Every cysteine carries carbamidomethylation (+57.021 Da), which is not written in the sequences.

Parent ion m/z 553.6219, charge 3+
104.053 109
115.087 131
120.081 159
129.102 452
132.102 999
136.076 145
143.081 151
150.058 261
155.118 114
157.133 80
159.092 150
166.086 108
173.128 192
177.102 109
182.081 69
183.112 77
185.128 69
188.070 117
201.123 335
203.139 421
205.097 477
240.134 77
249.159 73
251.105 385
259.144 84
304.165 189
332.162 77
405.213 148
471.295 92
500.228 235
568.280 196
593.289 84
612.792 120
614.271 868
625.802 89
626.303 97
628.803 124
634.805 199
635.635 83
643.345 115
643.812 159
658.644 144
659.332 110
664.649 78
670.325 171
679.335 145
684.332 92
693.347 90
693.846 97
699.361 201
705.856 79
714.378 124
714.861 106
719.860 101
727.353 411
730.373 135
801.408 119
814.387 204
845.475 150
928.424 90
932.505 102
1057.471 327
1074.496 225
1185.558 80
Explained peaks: 132.102 is y1, 614.271 is b5, 203.139 is y2, 727.353 is b6, 201.123 is int(LS), 1057.471 is b10, 500.228 is b4, 814.387 is b7, 699.361 is a6, 634.805 is b12-H2O^2, 173.128 is int(LS-CO), 643.812 is b12^2, 143.081 is int(AA), 845.475 is y9, 115.087 is int(AA-CO), 104.053 is M immonium, 932.505 is y10, 719.860 is b14-H2O^2, 693.846 is b13^2 iso1, 693.347 is b13^2, 928.424 is b9, 593.289 is b11^2, 1185.558 is b11, 183.112 is int(LS-H2O), 185.128 is y2-H2O
ID: RPMDNLSGGEKTVAAL (99%)
Modified residues: none
Precursor mass error: -1.1 ppm
Matched intensity: 51%
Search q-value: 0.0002
Species: Homo sapiens
Observed mass: 1657.844 Da

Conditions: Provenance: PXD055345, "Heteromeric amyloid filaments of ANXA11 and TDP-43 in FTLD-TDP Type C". The sample analysed here came from Homo sapiens. Sample details: material: prefrontal cortex, sarkosyl-insoluble filament extract; clinical group: FTLD-TDP type C; extract: sarkosyl-insoluble, chymotrypsin digest; fraction: 2. Protease for the digest: chymotrypsin. Data were collected with HCD fragmentation on Q Exactive Plus.